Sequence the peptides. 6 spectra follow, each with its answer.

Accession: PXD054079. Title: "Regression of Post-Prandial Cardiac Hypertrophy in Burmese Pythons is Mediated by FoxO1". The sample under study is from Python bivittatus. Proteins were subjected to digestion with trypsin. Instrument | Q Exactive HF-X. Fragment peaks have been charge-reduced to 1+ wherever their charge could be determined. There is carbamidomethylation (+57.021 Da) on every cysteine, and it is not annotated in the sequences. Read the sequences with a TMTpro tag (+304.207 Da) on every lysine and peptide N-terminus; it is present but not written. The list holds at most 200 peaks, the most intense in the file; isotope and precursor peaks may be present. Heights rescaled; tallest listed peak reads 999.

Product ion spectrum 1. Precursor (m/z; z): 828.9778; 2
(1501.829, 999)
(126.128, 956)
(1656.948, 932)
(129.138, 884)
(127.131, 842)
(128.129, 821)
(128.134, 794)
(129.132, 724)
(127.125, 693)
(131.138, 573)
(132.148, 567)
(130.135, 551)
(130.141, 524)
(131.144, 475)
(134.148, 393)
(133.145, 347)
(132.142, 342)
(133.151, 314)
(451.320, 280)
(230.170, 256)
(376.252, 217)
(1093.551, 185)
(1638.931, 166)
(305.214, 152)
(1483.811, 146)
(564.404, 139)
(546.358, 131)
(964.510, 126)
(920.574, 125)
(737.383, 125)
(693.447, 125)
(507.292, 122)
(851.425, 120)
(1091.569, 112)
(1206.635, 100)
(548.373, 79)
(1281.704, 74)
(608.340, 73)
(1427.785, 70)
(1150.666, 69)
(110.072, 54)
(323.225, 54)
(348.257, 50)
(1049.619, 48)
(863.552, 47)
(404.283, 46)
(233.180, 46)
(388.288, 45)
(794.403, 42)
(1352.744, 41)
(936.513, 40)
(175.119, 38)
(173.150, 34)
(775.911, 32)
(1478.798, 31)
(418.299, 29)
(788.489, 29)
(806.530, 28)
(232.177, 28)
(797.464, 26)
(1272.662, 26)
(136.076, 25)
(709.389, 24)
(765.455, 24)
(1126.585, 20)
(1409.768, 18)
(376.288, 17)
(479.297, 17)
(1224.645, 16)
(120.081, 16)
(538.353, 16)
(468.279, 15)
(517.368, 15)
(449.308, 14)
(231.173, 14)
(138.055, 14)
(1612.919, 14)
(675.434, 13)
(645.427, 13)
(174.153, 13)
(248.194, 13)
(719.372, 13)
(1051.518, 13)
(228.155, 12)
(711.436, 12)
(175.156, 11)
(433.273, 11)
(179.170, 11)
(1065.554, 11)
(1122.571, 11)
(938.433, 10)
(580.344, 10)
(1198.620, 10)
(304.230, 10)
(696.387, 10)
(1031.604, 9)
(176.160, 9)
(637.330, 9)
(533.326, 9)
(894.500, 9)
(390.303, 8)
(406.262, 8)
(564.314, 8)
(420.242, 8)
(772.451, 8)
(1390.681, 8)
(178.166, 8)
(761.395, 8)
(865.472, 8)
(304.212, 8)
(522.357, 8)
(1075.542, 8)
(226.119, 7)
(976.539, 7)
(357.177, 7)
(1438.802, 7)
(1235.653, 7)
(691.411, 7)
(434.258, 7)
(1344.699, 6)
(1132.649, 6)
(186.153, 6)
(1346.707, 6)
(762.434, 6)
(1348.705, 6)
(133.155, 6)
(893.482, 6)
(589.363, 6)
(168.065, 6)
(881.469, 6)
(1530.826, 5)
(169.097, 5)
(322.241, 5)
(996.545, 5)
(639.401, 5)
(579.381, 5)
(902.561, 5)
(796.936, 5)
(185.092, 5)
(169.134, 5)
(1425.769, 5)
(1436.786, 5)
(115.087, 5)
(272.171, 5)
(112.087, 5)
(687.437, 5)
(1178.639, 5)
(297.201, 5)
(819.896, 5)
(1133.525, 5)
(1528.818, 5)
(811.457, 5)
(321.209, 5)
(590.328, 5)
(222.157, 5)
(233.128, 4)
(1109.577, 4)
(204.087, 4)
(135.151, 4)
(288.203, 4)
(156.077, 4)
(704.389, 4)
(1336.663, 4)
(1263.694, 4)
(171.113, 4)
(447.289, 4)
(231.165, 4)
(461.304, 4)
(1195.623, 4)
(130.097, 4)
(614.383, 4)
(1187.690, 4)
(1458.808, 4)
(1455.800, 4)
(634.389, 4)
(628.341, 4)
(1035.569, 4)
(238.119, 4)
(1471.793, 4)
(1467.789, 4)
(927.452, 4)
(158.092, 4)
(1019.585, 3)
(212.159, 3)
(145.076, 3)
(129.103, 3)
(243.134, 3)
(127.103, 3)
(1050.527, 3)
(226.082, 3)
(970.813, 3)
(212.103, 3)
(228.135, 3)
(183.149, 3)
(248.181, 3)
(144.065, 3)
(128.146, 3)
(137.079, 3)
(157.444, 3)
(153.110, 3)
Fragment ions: 451.320 y1, 564.404 y2, 693.447 y3, 806.530 y4, 863.552 y5, 920.574 y6, 1049.619 y7, 1150.666 y8, 1281.704 y9, 376.252 b1, 507.292 b2, 608.340 b3, 737.383 b4, 794.403 b5, 851.425 b6, 964.510 b7, 1093.551 b8, 1206.635 b9, 675.434 y3-H2O, 902.561 y6-H2O, 1031.604 y7-H2O, 1132.649 y8-H2O, 1263.694 y9-H2O, 590.328 b3-H2O, 719.372 b4-H2O, 1075.542 b8-H2O, 348.257 a1, 479.297 a2, 580.344 a3, 709.389 a4, 936.513 a7, 1065.554 a8, 1178.639 a9, 1656.948 precursor, 228.135 internal-GGI, 357.177 internal-EGGI, 305.214 intact tag, 126.128 reporter, 127.125 reporter, 127.131 reporter, 128.129 reporter, 128.134 reporter, 129.132 reporter, 129.138 reporter, 130.135 reporter, 130.141 reporter, 131.138 reporter, 131.144 reporter, 132.142 reporter, 132.148 reporter, 133.145 reporter, 133.151 reporter, 133.155 reporter, 134.148 reporter, 135.151 reporter
Rank 1: AMTEGGIELK
Estimated probability: 99%
Alternatives: none in contention
Modifications: only the fixed ones
Elemental formula: C60[13C]14H127N13[15N]4O22S
Share of listed intensity explained: 79%
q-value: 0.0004
Source protein: Large ribosomal subunit protein uL18m (MRPL18, A0A9F2R8H7)
Order not fixed by the main ion series: none

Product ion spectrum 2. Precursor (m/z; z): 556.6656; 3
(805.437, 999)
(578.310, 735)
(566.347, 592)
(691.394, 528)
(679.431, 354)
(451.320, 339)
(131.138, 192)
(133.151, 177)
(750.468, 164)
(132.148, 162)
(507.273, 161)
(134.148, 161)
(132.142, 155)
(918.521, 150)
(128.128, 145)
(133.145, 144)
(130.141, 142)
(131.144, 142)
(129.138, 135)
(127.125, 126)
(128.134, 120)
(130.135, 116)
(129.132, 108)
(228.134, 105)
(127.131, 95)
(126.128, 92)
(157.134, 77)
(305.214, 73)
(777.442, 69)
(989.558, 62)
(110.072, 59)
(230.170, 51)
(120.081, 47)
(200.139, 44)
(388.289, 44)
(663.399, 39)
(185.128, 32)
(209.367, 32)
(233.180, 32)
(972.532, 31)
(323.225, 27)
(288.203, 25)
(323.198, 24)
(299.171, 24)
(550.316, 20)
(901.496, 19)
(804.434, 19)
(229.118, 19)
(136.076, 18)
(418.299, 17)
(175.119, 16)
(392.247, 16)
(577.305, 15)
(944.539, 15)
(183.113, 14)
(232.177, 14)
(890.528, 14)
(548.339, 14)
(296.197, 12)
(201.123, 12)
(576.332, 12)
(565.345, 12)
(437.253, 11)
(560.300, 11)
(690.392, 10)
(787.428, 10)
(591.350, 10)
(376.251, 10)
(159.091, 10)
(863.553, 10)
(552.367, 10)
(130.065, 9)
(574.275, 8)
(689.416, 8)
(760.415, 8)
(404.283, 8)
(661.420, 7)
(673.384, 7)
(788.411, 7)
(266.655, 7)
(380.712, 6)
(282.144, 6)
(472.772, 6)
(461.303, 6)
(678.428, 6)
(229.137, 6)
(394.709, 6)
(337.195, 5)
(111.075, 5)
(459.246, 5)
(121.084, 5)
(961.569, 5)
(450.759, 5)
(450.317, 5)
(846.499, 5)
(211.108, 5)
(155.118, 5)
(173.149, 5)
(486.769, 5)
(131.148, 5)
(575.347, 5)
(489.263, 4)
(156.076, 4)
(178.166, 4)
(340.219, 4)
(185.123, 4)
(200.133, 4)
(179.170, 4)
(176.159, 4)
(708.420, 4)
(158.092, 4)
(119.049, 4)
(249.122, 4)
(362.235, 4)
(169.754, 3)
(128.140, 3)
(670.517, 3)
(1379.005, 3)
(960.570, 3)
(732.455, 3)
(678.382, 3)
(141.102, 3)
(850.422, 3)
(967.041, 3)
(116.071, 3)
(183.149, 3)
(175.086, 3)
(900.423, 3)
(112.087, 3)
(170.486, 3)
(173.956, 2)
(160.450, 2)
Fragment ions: 451.320 y1, 566.347 y2, 679.431 y3, 340.219 y3++, 750.468 y4, 863.553 y5, 392.247 b1, 507.273 b2, 578.310 b3, 691.394 b4, 805.437 b5, 918.521 b6, 989.558 b7, 548.339 y2-H2O, 661.420 y3-H2O, 732.455 y4-H2O, 960.570 y6-NH3, 489.263 b2-H2O, 560.300 b3-H2O, 673.384 b4-H2O, 787.428 b5-H2O, 788.411 b5-NH3, 901.496 b6-NH3, 972.532 b7-NH3, 550.316 a3, 663.399 a4, 777.442 a5, 890.528 a6, 961.569 a7, 157.134 internal-AL-CO, 185.128 internal-AL, 200.139 internal-LN-CO, 201.123 internal-ID-CO, 228.134 internal-LN, 229.118 internal-ID, 299.171 internal-ALN, 305.214 intact tag, 126.128 reporter, 127.125 reporter, 127.131 reporter, 128.128 reporter, 128.134 reporter, 128.140 reporter, 129.132 reporter, 129.138 reporter, 130.135 reporter, 130.141 reporter, 131.138 reporter, 131.144 reporter, 131.148 reporter, 132.142 reporter, 132.148 reporter, 133.145 reporter, 133.151 reporter, 134.148 reporter, 229.137 internal-LN iso1
Rank 1: SDALNLAIDK
Estimated probability: 99%
Alternatives: none in contention
Modifications: only the fixed ones
Elemental formula: C61[13C]14H128N14[15N]4O23
Share of listed intensity explained: 90%
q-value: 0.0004
Source protein: Catenin alpha-1 (CTNNA1, A0A9F2QY62)
Order not fixed by the main ion series: none

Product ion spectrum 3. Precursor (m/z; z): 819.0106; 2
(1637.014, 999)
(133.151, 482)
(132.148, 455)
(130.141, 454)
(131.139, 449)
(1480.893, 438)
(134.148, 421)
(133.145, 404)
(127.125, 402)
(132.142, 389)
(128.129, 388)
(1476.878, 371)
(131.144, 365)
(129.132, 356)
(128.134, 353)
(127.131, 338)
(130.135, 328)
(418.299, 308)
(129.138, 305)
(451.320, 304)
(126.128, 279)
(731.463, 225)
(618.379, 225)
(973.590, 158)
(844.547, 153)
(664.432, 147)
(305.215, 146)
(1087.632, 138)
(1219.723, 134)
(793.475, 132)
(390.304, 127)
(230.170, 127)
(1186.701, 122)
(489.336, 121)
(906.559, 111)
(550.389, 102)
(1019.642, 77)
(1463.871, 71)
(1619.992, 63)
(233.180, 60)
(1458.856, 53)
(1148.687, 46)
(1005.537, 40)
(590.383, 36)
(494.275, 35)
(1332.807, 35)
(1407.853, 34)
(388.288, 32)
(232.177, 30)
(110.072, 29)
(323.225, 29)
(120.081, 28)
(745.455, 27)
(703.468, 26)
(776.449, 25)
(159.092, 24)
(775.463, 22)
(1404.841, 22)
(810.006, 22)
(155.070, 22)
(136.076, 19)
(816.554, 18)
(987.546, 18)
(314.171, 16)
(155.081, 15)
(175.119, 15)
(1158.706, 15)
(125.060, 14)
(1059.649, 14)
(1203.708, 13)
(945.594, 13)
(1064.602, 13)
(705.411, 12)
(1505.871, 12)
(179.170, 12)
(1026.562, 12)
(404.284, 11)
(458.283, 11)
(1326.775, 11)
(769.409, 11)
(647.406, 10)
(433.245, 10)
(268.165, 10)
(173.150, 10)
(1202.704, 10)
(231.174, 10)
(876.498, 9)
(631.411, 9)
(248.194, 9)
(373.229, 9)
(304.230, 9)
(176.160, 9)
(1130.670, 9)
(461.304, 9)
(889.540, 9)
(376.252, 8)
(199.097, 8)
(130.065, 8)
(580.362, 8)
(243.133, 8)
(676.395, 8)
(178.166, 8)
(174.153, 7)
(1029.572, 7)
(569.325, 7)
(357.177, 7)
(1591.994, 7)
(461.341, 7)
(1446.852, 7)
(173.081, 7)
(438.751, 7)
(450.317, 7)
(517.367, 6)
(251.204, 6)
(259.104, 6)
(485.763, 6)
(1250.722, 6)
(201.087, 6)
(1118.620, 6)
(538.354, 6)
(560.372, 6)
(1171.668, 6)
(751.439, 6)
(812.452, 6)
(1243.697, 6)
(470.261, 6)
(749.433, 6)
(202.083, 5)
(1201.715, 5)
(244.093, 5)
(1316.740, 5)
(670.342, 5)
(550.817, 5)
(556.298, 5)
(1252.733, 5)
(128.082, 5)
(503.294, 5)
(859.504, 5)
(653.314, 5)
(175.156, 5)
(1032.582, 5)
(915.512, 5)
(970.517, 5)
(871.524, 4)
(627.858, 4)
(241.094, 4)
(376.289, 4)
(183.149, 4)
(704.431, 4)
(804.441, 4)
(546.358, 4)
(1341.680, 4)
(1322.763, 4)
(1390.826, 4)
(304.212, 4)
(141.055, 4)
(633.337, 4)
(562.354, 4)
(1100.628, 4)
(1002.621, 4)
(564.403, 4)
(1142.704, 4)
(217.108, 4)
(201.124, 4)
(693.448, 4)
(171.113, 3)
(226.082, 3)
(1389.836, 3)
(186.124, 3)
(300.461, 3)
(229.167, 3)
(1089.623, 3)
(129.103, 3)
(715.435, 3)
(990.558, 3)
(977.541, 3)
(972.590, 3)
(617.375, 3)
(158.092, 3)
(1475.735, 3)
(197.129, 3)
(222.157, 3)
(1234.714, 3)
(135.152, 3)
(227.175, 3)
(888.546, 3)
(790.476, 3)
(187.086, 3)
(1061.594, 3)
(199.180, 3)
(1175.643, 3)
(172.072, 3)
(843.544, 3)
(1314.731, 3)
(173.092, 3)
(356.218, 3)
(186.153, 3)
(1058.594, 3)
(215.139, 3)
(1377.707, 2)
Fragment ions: 451.320 y1, 550.389 y2, 664.432 y3, 793.475 y4, 906.559 y5, 1019.642 y6, 1148.687 y7, 1219.723 y8, 418.299 b1, 489.336 b2, 618.379 b3, 731.463 b4, 844.547 b5, 973.590 b6, 1087.632 b7, 1186.701 b8, 647.406 y3-NH3, 775.463 y4-H2O, 776.449 y4-NH3, 888.546 y5-H2O, 889.540 y5-NH3, 1002.621 y6-NH3, 1130.670 y7-H2O, 1201.715 y8-H2O, 1202.704 y8-NH3, 390.304 a1, 461.341 a2, 590.383 a3, 703.468 a4, 816.554 a5, 945.594 a6, 1158.706 a8, 810.006 precursor-H2O++, 1637.014 precursor, 173.092 internal-AE-CO, 199.180 internal-LL-CO, 201.087 internal-AE, 215.139 internal-EL-CO, 226.082 internal-EN-H2O, 227.175 internal-LL, 243.133 internal-EL, 244.093 internal-EN, 314.171 internal-AEL, 356.218 internal-ELL, 357.177 internal-LEN, 470.261 internal-LLEN, 305.215 intact tag, 126.128 reporter, 127.125 reporter, 127.131 reporter, 128.129 reporter, 128.134 reporter, 129.132 reporter, 129.138 reporter, 130.135 reporter, 130.141 reporter, 131.139 reporter, 131.144 reporter, 132.142 reporter, 132.148 reporter, 133.145 reporter, 133.151 reporter, 134.148 reporter, 135.152 reporter, 1203.708 y8-NH3 iso1
Rank 1: IAELLENVK
Estimated probability: 99%
Alternatives: none in contention
Modifications: only the fixed ones
Elemental formula: C62[13C]14H131N13[15N]4O21
Share of listed intensity explained: 82%
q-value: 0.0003
Source protein: Ubiquitin carboxyl-terminal hydrolase (USP10, A0A9F5IQL6)
Order not fixed by the main ion series: none

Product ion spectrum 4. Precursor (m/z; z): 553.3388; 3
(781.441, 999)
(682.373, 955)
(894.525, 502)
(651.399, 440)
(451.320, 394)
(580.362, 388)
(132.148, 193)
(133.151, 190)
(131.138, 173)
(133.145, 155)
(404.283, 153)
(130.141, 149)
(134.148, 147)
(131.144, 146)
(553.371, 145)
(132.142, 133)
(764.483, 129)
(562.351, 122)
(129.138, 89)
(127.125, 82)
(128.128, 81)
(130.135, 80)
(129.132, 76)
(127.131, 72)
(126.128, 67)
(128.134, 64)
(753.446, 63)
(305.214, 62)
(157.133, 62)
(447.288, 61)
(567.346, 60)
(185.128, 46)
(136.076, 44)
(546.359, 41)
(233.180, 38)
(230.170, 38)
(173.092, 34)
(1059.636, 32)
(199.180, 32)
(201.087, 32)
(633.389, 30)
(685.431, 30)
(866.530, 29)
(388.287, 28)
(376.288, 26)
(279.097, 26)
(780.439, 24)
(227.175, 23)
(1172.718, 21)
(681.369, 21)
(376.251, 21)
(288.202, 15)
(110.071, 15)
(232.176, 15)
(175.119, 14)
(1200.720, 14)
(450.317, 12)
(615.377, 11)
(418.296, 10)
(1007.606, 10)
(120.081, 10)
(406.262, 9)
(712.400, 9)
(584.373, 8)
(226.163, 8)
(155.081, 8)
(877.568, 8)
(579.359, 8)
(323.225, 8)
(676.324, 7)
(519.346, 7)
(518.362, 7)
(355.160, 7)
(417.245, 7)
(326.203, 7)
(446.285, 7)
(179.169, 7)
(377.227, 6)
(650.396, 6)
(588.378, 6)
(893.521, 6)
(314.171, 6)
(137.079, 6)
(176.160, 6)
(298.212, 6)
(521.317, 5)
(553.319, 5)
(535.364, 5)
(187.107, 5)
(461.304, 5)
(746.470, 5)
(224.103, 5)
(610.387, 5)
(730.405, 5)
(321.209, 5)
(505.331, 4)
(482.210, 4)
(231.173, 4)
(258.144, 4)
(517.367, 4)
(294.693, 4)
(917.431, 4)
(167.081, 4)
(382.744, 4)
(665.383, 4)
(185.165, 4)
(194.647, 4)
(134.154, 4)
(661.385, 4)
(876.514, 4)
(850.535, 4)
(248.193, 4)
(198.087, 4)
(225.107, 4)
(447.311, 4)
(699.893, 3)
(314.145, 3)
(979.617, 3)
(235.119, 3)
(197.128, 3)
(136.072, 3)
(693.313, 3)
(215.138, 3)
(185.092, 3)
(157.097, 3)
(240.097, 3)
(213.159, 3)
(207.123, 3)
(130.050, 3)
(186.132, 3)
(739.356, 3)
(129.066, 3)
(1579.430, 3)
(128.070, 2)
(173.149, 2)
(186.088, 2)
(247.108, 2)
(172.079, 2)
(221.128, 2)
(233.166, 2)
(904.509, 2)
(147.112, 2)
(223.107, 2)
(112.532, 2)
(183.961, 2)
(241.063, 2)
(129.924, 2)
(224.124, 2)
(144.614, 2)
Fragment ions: 451.320 y1, 226.163 y1++, 580.362 y2, 651.399 y3, 326.203 y3++, 764.483 y4, 382.744 y4++, 877.568 y5, 404.283 b1, 567.346 b2, 682.373 b3, 781.441 b4, 894.525 b5, 1007.606 b6, 562.351 y2-H2O, 633.389 y3-H2O, 746.470 y4-H2O, 876.514 b5-H2O, 376.288 a1, 753.446 a4, 866.530 a5, 979.617 a6, 157.133 internal-LA-CO, 173.092 internal-AE-CO, 185.128 internal-LA, 185.165 internal-VL-CO, 199.180 internal-LL-CO, 201.087 internal-AE, 213.159 internal-VL, 227.175 internal-LL, 279.097 internal-YD, 298.212 internal-LLA, 314.171 internal-LAE, 136.076 imm Y, 305.214 intact tag, 126.128 reporter, 127.125 reporter, 127.131 reporter, 128.128 reporter, 128.134 reporter, 129.132 reporter, 129.138 reporter, 130.135 reporter, 130.141 reporter, 131.138 reporter, 131.144 reporter, 132.142 reporter, 132.148 reporter, 133.145 reporter, 133.151 reporter, 134.148 reporter, 134.154 reporter, 137.079 imm Y iso1, 186.132 internal-LA iso1
Rank 1: VYDVLLAEK
Estimated probability: 99%
Alternatives: none in contention
Modifications: only the fixed ones
Elemental formula: C65[13C]14H130N12[15N]4O21
Share of listed intensity explained: 88%
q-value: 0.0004
Source protein: Calcyclin-binding protein (CACYBP, A0A9F2QTW6)
Order not fixed by the main ion series: none

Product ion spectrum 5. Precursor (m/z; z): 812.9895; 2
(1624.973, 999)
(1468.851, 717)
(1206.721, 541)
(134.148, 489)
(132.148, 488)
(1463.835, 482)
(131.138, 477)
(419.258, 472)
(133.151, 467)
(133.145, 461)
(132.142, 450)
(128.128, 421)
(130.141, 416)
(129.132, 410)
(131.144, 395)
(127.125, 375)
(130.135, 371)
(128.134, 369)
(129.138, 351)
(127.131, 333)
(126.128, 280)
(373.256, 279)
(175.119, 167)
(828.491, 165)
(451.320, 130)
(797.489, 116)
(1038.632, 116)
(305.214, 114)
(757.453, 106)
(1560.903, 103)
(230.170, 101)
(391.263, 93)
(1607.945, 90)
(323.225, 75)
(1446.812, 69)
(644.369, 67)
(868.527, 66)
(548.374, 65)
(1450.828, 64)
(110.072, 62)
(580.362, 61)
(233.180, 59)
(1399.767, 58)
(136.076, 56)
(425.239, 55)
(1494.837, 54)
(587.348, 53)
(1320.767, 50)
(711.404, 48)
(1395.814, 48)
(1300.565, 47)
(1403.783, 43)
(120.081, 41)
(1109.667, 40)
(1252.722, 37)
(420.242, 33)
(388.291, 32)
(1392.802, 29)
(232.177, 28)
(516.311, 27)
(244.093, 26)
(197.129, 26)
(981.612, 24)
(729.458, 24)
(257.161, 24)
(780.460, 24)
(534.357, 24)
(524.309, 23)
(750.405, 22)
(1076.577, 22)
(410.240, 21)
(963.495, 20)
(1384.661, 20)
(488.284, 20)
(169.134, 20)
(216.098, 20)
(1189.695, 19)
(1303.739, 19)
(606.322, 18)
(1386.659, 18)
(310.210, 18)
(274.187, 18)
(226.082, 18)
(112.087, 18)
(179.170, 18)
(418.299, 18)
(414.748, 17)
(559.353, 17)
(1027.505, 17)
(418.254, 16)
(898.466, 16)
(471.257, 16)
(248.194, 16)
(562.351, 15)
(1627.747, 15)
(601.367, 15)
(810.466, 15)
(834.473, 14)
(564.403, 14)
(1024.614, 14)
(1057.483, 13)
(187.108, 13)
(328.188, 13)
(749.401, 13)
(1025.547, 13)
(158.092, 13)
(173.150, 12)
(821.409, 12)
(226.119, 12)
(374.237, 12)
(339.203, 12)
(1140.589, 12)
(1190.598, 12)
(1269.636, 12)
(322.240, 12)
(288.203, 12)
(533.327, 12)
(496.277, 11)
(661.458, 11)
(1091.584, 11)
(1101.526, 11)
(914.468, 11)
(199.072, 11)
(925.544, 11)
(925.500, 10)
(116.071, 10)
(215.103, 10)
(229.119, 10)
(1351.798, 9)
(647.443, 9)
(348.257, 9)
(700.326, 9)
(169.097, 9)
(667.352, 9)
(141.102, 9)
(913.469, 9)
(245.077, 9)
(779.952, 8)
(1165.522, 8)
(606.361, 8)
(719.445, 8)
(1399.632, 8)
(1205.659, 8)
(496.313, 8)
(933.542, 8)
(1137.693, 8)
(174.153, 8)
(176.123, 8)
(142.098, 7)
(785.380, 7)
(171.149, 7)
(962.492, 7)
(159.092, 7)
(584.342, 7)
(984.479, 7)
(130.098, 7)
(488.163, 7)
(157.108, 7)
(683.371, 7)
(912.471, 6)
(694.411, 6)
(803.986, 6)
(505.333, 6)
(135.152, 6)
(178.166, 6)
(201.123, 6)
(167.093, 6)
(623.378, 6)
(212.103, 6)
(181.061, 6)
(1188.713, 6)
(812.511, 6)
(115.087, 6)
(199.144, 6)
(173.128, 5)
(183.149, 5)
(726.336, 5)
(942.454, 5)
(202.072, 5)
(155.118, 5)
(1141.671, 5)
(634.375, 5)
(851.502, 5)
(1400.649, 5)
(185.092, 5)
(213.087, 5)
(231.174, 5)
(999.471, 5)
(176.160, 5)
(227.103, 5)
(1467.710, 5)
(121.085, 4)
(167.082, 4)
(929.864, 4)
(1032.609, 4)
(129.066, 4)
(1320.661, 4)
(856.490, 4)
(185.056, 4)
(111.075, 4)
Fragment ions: 175.119 y1, 274.187 y2, 373.256 y3, 488.284 y4, 601.367 y5, 797.489 y7, 868.527 y8, 981.612 y9, 1038.632 y10, 1109.667 y11, 1206.721 y12, 419.258 b1, 516.311 b2, 587.348 b3, 644.369 b4, 757.453 b5, 828.491 b6, 925.544 b7, 1024.614 b8, 1137.693 b9, 1252.722 b10, 1351.798 b11, 157.108 y1-H2O, 158.092 y1-NH3, 257.161 y2-NH3, 471.257 y4-NH3, 584.342 y5-NH3, 780.460 y7-NH3, 851.502 y8-NH3, 1188.713 y12-H2O, 1189.695 y12-NH3, 391.263 a1, 559.353 a3, 729.458 a5, 803.986 precursor-H2O++, 1624.973 precursor, 226.119 internal-PAG, 328.188 internal-VID, 339.203 internal-PAGL, 410.240 internal-PAGLA, 425.239 internal-PVID, 524.309 internal-PVIDV, 623.378 internal-PVIDVV, 112.087 imm R-NH3, 305.214 intact tag, 126.128 reporter, 127.125 reporter, 127.131 reporter, 128.128 reporter, 128.134 reporter, 129.132 reporter, 129.138 reporter, 130.135 reporter, 130.141 reporter, 131.138 reporter, 131.144 reporter, 132.142 reporter, 132.148 reporter, 133.145 reporter, 133.151 reporter, 134.148 reporter, 135.152 reporter, 176.123 y1 iso1
Rank 1: NPAGLAPVIDVVR
Estimated probability: 99%
Alternatives: none in contention
Modifications: only the fixed ones
Elemental formula: C67[13C]7H126N18[15N]2O20
Share of listed intensity explained: 73%
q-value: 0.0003
Source protein: Large ribosomal subunit protein uL15 (RPL27A, A0A9F2Q2V8)
Order not fixed by the main ion series: none

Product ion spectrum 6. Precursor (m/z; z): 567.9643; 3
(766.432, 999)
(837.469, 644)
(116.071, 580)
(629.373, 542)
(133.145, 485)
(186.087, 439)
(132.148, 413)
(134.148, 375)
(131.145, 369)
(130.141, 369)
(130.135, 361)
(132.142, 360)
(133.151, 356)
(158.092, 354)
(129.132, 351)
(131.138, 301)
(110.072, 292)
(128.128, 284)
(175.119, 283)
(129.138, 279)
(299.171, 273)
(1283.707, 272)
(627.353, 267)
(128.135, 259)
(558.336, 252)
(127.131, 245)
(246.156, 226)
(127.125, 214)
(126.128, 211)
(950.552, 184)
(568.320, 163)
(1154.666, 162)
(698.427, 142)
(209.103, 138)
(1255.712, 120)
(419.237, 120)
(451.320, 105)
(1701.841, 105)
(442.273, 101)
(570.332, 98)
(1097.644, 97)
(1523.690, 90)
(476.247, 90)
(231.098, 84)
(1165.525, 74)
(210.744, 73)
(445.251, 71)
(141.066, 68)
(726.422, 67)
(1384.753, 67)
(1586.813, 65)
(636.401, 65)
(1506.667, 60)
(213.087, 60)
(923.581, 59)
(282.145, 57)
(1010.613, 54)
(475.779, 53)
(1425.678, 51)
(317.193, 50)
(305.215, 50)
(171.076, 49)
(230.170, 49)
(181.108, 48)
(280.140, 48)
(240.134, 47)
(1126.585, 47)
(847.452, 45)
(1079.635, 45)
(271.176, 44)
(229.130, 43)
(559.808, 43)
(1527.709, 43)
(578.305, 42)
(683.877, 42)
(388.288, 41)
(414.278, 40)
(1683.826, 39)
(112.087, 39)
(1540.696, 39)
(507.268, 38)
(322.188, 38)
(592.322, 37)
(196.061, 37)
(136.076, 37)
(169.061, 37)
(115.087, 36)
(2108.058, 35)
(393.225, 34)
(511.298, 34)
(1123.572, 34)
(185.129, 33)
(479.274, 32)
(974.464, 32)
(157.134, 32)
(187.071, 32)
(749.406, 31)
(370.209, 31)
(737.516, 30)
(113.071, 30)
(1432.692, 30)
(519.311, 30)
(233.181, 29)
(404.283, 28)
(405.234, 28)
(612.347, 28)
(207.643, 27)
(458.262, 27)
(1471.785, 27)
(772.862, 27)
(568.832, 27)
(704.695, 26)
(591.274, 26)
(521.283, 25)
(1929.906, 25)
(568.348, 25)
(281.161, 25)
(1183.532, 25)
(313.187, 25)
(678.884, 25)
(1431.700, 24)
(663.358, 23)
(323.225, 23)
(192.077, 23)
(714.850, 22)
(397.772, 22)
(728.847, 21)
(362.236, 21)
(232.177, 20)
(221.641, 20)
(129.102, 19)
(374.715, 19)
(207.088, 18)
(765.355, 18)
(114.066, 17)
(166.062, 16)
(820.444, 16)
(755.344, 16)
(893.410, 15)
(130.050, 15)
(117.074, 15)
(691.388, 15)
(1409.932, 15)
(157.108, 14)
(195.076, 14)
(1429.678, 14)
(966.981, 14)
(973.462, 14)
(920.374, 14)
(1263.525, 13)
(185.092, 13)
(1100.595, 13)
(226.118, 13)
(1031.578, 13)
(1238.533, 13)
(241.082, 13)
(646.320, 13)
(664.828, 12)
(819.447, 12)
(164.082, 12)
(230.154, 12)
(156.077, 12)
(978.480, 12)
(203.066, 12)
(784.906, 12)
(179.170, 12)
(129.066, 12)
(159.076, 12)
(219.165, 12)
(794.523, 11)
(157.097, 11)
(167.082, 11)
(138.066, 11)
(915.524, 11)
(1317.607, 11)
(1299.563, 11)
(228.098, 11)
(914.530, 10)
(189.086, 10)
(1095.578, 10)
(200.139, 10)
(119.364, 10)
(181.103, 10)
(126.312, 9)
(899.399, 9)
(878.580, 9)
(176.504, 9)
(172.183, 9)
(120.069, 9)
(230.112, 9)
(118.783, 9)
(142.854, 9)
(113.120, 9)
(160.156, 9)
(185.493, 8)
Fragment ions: 116.071 y1, 231.098 y2, 737.516 b1, 397.772 b2++, 923.581 b3, 1010.613 b4, 1097.644 b5, 1154.666 b6, 1283.707 b7, 1384.753 b8, 1471.785 b9, 1586.813 b10, 213.087 y2-H2O, 1079.635 b5-H2O, 683.877 b8-H2O++, 784.906 b10-H2O++, 1255.712 a7, 305.215 intact tag, 126.128 reporter, 127.125 reporter, 127.131 reporter, 128.128 reporter, 128.135 reporter, 129.132 reporter, 129.138 reporter, 130.135 reporter, 130.141 reporter, 131.138 reporter, 131.145 reporter, 132.142 reporter, 132.148 reporter, 133.145 reporter, 133.151 reporter, 134.148 reporter, 117.074 y1 iso1
Rank 1: KGESSGETSDP
Estimated probability: 99%
Alternatives: none in contention
Modifications: only the fixed ones
Elemental formula: C58[13C]14H118N14[15N]4O28
Share of listed intensity explained: 43%
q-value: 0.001
Source protein: Heat shock protein beta-2 isoform X1 (HSPB2, A0A9F2Q377)
Order not fixed by the main ion series: none